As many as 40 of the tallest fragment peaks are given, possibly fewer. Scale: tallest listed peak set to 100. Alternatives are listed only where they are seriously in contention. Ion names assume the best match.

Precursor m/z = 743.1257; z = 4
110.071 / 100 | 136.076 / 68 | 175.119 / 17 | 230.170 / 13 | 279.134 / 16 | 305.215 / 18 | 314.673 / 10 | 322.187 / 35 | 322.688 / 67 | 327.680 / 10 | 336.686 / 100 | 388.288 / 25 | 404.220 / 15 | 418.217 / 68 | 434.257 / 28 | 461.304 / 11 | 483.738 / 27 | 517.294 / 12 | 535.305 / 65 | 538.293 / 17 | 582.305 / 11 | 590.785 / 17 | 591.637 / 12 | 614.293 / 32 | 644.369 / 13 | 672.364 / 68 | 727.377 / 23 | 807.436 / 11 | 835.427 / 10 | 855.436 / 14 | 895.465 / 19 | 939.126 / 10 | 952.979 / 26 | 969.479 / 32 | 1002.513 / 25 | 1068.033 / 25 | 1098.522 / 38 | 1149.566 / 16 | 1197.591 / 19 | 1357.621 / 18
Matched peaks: 175.119 -> y1 +R; 322.187 -> y2 +F; 614.293 -> y4 +YE; 727.377 -> y5 +I; 855.436 -> y6 +Q; 969.479 -> y7 +N; 1098.522 -> y8 +E; 1197.591 -> y9 +V; 1357.621 -> y10 +C(+57.02); 895.465 -> y11++ +K(+304.21); 952.979 -> y12++ +D; 1002.513 -> y13++ +V; 1068.033 -> y14++ +M; 1149.566 -> y15++ +Y; 434.257 -> b1 +(+304.21)-E; 535.305 -> b2 +T; 672.364 -> b3 +H; 336.686 -> b3++; 835.427 -> b4 +Y; 418.217 -> b4++; 483.738 -> b5++ +M; 590.785 -> b7++ +VD; 538.293 -> b8+++ +K(+304.21); 591.637 -> b9+++ +C(+57.02); 517.294 -> b2-H2O; 327.680 -> b3-H2O++; 644.369 -> a3; 807.436 -> a4; 110.071 -> imm(H); 136.076 -> imm(Y); 305.215 -> intact tag
Peptide: (+304.21)-ETHYMVDK(+304.21)C(+57.02)VENQIYEFR
ID confidence: 99%
Modifications: a TMTpro tag on the N-terminus, a TMTpro tag on K8 and carbamidomethylation on C9
Formula: C119[13C]14H203N29[15N]4O39S2
Calculated mass: 2968.4708 Da
Matched intensity: 85%
Backbone bonds with an ion: 16 of 17
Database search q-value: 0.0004
Measured neutral mass: 2968.474 Da
Order taken from the database: Y15-E16

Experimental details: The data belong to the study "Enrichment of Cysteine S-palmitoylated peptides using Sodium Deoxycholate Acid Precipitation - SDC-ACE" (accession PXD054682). Species listed for the study: Acyrthosiphon pisum and Mus musculus. Experimental condition: material: tissue membrane protein fraction (pooled TMT mix of six tissues); tmt channels: kidney, heart, brain, liver, brown adipose tissue, white adipose tissue (2 replicates each), tissue mixture; extract: SDC-ACE enriched de-palmitoylated peptides; method: TMTpro labelling, high pH RP fractionation, Orbitrap Exploris 480, HCD; fraction: high pH fraction 04. Proteins were proteolysed with trypsin. The spectra were recorded with HCD fragmentation.